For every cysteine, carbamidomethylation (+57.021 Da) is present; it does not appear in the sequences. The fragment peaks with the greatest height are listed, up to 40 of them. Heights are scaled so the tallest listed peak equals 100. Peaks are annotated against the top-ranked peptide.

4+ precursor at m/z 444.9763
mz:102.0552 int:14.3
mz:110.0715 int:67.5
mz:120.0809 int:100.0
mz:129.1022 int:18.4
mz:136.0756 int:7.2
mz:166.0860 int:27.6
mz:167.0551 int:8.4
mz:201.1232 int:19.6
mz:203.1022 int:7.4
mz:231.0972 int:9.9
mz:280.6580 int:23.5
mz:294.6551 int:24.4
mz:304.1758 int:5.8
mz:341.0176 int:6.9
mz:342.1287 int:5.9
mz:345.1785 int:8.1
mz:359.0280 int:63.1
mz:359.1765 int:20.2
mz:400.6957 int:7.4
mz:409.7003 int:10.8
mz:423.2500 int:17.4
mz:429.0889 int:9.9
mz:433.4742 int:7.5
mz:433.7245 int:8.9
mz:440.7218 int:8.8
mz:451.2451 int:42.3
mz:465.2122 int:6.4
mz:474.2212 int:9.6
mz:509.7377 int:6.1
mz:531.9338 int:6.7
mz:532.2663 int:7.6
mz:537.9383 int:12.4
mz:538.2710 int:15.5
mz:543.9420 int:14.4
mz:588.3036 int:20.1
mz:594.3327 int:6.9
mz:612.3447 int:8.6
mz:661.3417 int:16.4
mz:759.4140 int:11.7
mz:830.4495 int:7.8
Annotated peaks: 166.0860: y1 +F; 759.4140: y6; 830.4495: y7 +A; 304.1758: b2 +RF; 451.2451: b3 +F; 588.3036: b4 +H; 294.6551: b4++; 359.1765: b5++ +E; 409.7003: b6++ +T; 474.2212: b7++ +E; 509.7377: b8++ +A; 537.9383: b13+++; 400.6957: b6-H2O++; 465.2122: b7-H2O++; 423.2500: a3; 440.7218: p-NH3++++; 203.1022: ET-CO internal; 231.0972: ET internal; 594.3327: PRPKD internal; 102.0552: immonium E; 110.0715: immonium H; 120.0809: immonium F; 538.2710: b13+++ M+1
First choice: RFFHETEAPRPKDF
How sure: secure, 99%
Elemental formula: C82H117N23O22
Monoisotopic mass: 1775.8744 Da
Bond coverage: 8 of 13
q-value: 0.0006
From protein: NADH dehydrogenase [ubiquinone] 1 alpha subcomplex subunit 6 (NDUFA6, P56556)
Species: Homo sapiens
Measured neutral mass: 1775.876 Da
Specificity: one end was not made by the enzyme

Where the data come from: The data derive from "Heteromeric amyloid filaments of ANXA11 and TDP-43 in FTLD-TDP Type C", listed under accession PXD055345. The origin of the sample is Homo sapiens. Sample conditions: material: prefrontal cortex, sarkosyl-insoluble filament extract; clinical group: FTLD-TDP type C; extract: sarkosyl-insoluble, chymotrypsin digest; fraction: 4. Peptides were generated by digestion with chymotrypsin. Instrument = Q Exactive Plus; fragmentation = HCD.